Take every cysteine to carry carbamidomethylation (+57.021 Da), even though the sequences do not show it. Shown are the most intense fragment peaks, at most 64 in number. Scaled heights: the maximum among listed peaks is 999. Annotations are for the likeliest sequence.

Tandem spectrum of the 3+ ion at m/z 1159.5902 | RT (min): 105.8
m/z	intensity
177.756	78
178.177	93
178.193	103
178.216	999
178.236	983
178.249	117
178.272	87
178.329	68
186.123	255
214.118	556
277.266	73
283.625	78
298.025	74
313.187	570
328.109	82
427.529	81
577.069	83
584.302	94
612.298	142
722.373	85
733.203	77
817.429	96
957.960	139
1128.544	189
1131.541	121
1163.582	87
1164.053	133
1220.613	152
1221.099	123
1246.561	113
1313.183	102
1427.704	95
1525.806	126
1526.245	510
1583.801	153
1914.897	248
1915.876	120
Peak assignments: none made
Top candidate: no reliable match

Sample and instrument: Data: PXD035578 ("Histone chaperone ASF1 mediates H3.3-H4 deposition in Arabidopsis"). Sample: Arabidopsis thaliana. Sample conditions: strain: Col-0; method: IP-MS, 140 min gradient, Orbitrap. Proteolysis was carried out with trypsin. Precursor fragmentation: HCD.